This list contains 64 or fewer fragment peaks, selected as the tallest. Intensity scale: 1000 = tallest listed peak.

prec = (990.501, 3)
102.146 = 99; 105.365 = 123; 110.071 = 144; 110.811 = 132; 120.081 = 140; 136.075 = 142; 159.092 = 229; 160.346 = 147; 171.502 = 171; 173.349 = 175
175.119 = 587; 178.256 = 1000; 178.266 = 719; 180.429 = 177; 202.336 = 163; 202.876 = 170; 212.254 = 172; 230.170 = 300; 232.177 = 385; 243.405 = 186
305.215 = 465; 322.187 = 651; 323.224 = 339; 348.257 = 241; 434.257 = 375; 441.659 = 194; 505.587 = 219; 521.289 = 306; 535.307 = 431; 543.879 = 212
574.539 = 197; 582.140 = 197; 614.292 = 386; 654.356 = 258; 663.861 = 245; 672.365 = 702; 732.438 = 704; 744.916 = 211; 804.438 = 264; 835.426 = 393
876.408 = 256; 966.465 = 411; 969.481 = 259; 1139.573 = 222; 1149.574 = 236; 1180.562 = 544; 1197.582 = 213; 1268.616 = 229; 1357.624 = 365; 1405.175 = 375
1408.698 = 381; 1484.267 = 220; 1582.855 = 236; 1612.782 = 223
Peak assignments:
y_1	175.119
y_2	322.187
y_4	614.292
y_7	969.481
y_9	1197.582
y_10	1357.624
y_15^2	1149.574
y_17^2	1268.616
b_1	434.257
b_2	535.307
b_3	672.365
b_4	835.426
b_5	966.465
b_7	1180.562
b_3-H2O	654.356
immonium H	110.071
immonium F	120.081
immonium Y	136.075
whole tag	305.215
Match: [TMTpro]-ETHYMVDK[TMTpro]C[Carbamidomethyl]VENQIYEFR
How sure: almost certain, 99%
PTMs: a TMTpro tag on the N-terminus, a TMTpro tag on K8 and carbamidomethylation on C9 | Molecular formula: C119[13C]14H203N29[15N]4O39S2 | Cleavages seen: 12 of 17 | Organism: Mus musculus | Observed mass: 2968.481 Da | Order not shown by the fragments: V6-D7, V10-E11, N12-I14, Y15-E16

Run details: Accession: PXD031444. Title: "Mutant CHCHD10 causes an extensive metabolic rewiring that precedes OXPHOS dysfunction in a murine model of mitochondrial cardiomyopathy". Sample: Mus musculus. Sample conditions: material: heart. Peptides were generated by digestion with trypsin. Fragmentation by HCD; spectra measured on Orbitrap Fusion Lumos.